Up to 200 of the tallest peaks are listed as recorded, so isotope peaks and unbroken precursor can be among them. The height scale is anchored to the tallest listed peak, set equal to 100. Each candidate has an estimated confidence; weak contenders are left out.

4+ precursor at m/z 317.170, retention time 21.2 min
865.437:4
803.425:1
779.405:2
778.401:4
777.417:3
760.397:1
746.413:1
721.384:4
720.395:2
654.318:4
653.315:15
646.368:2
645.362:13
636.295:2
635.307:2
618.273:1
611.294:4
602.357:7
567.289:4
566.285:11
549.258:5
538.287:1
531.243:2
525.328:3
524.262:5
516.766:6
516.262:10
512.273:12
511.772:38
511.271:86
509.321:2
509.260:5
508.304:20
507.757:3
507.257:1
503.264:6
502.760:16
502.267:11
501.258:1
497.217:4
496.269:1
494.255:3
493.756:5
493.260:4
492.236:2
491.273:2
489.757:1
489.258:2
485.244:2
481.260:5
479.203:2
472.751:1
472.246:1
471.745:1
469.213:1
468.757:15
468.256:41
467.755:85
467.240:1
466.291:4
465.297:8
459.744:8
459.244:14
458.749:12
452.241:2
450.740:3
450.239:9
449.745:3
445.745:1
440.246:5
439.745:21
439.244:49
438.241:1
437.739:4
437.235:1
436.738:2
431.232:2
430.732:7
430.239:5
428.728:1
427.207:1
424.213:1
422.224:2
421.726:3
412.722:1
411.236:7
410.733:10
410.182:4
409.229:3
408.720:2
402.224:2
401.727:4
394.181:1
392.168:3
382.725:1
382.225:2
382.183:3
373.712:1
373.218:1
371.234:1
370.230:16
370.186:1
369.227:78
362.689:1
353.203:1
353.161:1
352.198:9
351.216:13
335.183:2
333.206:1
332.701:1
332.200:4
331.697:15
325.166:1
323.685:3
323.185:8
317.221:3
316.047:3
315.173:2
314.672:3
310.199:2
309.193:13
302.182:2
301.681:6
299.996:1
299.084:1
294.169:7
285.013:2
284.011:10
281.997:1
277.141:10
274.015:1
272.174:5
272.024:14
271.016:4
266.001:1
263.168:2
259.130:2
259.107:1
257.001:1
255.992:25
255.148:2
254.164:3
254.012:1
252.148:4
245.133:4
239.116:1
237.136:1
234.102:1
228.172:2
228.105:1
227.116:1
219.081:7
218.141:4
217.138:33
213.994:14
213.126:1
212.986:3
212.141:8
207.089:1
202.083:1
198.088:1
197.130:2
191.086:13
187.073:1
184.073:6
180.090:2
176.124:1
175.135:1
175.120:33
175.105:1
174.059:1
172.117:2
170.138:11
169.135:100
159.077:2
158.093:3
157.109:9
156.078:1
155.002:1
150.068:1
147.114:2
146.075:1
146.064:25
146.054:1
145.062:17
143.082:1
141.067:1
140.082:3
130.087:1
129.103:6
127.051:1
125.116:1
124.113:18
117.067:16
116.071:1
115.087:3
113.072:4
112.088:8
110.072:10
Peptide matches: {"IMSGGGTHRPPR": "very high"}
Calculated monoisotopic mass: 1264.6459 Da; Intensity explained: 60%; Backbone bonds with an ion: 10 of 11; From protein: Unconventional myosin-If (MYO1F, O00160); Protein positions: 971-982; Species: Homo sapiens; Measured neutral mass: 1264.651 Da
Fragment ions: 175.120 [y1]; 272.174 [y2]; 369.227 [y3]; 525.328 [y4]; 263.168 [y4^2]; 331.697 [y5^2]; 382.225 [y6^2]; 255.148 [y6^3]; 410.733 [y7^2]; 439.244 [y8^2]; 467.755 [y9^2]; 511.271 [y10^2]; 245.133 [b2]; 157.109 [y1-H2O]; 158.093 [y1-NH3]; 254.164 [y2-H2O]; 351.216 [y3-H2O]; 352.198 [y3-NH3]; 508.304 [y4-NH3]; 645.362 [y5-NH3]; 323.185 [y5-NH3^2]; 746.413 [y6-NH3]; 373.218 [y6-H2O^2]; 373.712 [y6-NH3^2]; 803.425 [y7-NH3]; 401.727 [y7-H2O^2]; 402.224 [y7-NH3^2]; 430.239 [y8-H2O^2]; 430.732 [y8-NH3^2]; 458.749 [y9-H2O^2]; 459.244 [y9-NH3^2]; 502.267 [y10-H2O^2]; 502.760 [y10-NH3^2]; 217.138 [a2]; 117.067 [internal-SG-CO]; 127.051 [internal-SG-H2O]; 141.067 [internal-GT-H2O]; 145.062 [internal-SG]; 159.077 [internal-GT]; 184.073 [internal-SGG-H2O]; 191.086 [internal-MS-CO]; 202.083 [internal-SGG]; 219.081 [internal-MS]; 239.116 [internal-TH]; 259.107 [internal-SGGG]; 294.169 [internal-HR]; 353.161 [internal-GGTH]; 452.241 [internal-GTHR]; 110.072 [immonium H]; 112.088 [immonium R-NH3]; 176.124 [y1 13C]; 218.141 [a2 13C]; 323.685 [y5-NH3^2 13C]; 332.200 [y5^2 13C]; 332.701 [y5^2 13C2]; 353.203 [y3-NH3 13C]; 370.230 [y3 13C]; 371.234 [y3 13C2]; 382.725 [y6^2 13C]; 411.236 [y7^2 13C]; 431.232 [y8-NH3^2 13C]; 439.745 [y8^2 13C]; 440.246 [y8^2 13C2]; 459.744 [y9-NH3^2 13C]; 468.256 [y9^2 13C]; 468.757 [y9^2 13C2]; 503.264 [y10-NH3^2 13C]; 511.772 [y10^2 13C]; 512.273 [y10^2 13C2]; 646.368 [y5-NH3 13C]

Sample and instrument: Biological source: Homo sapiens. Fragmentation used: HCD.